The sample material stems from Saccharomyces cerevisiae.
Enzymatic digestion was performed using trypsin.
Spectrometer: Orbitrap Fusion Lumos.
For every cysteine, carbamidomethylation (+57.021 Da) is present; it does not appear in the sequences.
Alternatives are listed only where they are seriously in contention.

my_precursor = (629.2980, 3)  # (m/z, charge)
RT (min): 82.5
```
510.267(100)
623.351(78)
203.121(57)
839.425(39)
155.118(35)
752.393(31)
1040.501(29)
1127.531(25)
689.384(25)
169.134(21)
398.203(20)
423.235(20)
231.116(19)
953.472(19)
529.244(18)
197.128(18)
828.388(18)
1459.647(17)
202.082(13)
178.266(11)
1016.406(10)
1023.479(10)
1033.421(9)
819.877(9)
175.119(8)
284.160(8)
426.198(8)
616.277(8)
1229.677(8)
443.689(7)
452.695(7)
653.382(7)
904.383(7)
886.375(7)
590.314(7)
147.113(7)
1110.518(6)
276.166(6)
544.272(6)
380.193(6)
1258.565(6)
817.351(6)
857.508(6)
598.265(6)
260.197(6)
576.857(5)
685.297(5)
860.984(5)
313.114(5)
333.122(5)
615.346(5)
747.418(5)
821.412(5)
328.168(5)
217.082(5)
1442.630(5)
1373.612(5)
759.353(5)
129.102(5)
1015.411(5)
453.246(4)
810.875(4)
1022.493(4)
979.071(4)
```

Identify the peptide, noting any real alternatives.
- VMPVSNMSSNSEISFTR (confidence 0.99)

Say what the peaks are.
169.13 -> internal-PV-CO, 175.12 -> y1, 197.13 -> internal-PV, 202.08 -> internal-SN, 203.12 -> a2, 217.08 -> internal-SE, 231.12 -> b2, 276.17 -> y2, 284.16 -> internal-PVS, 328.17 -> b3, 333.12 -> internal-SNM, 398.20 -> internal-PVSN, 423.24 -> y3, 510.27 -> y4, 529.24 -> internal-PVSNM, 616.28 -> internal-PVSNMS, 623.35 -> y5, 752.39 -> y6, 759.35 -> b7, 819.88 -> y15-NH3^2, 821.41 -> y7-H2O, 828.39 -> y15^2, 839.43 -> y7, 953.47 -> y8, 1022.49 -> y9-H2O, 1023.48 -> y9-NH3, 1040.50 -> y9, 1127.53 -> y10, 1258.57 -> y11, 1442.63 -> y13-NH3, 1459.65 -> y13

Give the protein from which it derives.
Shugoshin (SGO1, Q08490), residues 351 to 367.

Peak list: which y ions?
y1, y2, y3, y4, y5, y6, y7, y8, y9, y10, y11, y13 and y15.